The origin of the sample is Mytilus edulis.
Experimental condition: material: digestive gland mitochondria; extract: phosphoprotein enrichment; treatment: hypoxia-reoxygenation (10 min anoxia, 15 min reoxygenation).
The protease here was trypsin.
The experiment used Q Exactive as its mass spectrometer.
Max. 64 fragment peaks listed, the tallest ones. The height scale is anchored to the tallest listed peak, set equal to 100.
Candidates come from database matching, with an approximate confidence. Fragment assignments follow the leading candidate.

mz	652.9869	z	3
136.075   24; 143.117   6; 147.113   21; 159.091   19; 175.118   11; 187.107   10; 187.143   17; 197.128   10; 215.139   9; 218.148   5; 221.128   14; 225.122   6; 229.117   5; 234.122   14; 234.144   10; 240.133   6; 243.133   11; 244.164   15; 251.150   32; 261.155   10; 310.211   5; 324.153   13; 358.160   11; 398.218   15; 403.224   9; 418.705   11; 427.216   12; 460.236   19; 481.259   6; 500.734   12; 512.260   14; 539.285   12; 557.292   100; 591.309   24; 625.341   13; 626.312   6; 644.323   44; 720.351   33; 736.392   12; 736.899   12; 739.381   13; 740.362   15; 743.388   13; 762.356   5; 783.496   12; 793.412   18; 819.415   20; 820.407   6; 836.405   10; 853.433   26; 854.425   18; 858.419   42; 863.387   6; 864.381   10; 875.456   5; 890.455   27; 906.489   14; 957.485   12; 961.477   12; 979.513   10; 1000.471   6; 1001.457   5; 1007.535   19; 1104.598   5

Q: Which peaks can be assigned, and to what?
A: 147.113 is y1+ +K, 234.144 is y2+ +S, 460.236 is y4+ +PE, 557.292 is y5+ +P, 644.323 is y6+ +S, 743.388 is y7+ +V, 858.419 is y8+ +D, 957.485 is y9+ +V, 251.150 is b2+ +LH, 398.218 is b3+ +F, 512.260 is b4+ +N, 625.341 is b5+ +I, 739.381 is b6+ +N, 853.433 is b7+ +N, 427.216 is b7++, 1000.471 is b8+ +M[Oxidation], 500.734 is b8++, 539.285 is y5-H2O+, 626.312 is y6-H2O+, 836.405 is b7-NH3+, 418.705 is b7-NH3++, 740.362 is b13-H2O++, 187.107 is internal-VS, 324.153 is internal-PPE

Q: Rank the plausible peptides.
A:
* LHFNINNM[Oxidation]VDVSPPESK (high, 99%)
Apparently also in the isolation window: QLLELQANSAAVESTGQAK/3 at m/z 653.34, with 218.148 is y2+, 591.309 is y6+, 720.351 is y7+, 819.415 is y8+, 890.455 is y9+